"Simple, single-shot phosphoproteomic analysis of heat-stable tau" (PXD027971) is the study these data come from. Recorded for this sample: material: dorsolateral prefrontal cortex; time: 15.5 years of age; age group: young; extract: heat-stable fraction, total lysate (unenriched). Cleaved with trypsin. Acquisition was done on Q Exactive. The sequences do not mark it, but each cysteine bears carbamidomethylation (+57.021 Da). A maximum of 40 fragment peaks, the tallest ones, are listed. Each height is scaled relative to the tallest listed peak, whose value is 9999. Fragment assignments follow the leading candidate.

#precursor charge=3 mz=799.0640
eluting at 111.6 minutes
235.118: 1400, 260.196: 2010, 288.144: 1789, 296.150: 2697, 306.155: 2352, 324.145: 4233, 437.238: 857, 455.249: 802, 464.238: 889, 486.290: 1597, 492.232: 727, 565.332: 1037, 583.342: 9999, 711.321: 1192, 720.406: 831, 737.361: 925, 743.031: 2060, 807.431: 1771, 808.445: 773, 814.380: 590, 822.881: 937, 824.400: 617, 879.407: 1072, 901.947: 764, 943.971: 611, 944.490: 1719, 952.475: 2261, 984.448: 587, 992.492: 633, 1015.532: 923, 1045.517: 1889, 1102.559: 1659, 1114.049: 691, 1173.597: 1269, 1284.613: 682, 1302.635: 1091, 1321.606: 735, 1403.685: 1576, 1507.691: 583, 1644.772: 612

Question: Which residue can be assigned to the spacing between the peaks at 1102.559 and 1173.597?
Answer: The step is 71.038; alanine (A) has residue mass 71.037 and matches it.

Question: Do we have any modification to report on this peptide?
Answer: No, there is none to report.

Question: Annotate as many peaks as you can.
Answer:
260.196  y2 +IK
486.290  y4 +PE
583.342  y5 +P
720.406  y6 +H
807.431  y7 +S
944.490  y8 +H
1015.532  y9 +A
1102.559  y10 +S
1173.597  y11 +A
1302.635  y12 +E
1403.685  y13 +T
901.947  y17++
952.475  y18++ +T
1045.517  y19++ +W
1114.049  y20++ +H
743.031  y20+++
306.155  b3 +APH
492.232  b4 +W
879.407  b8
992.492  b9 +L
565.332  y5-H2O
464.238  y8-NH3++
288.144  b3-H2O
235.118  internal-PH
296.150  internal-HW-CO
324.145  internal-HW
437.238  internal-PPEI

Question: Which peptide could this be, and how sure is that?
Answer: APHWTSAQLTEASAHSHPPEIK (0.99)